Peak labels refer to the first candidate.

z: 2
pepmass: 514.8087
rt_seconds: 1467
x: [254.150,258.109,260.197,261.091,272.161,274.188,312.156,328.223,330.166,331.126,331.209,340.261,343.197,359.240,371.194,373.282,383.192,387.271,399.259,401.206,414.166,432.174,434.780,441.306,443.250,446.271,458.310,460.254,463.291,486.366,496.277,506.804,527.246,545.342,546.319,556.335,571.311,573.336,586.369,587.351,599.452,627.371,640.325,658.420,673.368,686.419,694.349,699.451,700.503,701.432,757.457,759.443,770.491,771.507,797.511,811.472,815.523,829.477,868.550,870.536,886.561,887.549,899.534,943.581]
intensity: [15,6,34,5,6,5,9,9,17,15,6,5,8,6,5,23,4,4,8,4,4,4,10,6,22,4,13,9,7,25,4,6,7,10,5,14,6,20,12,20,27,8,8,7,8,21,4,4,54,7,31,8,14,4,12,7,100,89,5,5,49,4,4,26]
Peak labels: 274.188 (y2), 331.209 (y3), 460.254 (y4), 573.336 (y5), 686.419 (y6), 757.457 (y7), 870.536 (y8), 272.161 (b3), 343.197 (b4), 254.150 (b3-H2O)
Match: ASIAILEGVR (prob. 0.90)
Monoisotopic mass: 1027.6026 Da | Explained intensity: 14% | Cleavages seen: 7 of 9 | Residues whose order the peaks leave open: A1-S2, V9-R10

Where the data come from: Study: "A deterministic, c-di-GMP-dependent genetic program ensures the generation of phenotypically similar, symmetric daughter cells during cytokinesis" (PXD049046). Material from Myxococcus xanthus was analysed. Experimental condition: material: cells; treatment: biotin 100 µM and cephalexin 35 µg/ml; time: 4 h; medium: 1% CTT liquid medium; extract: streptavidin enrichment of biotinylated proteins, on-bead tryptic digest. Peptides were generated by digestion with trypsin. MS/MS on Orbitrap Exploris 480, fragmentation by HCD.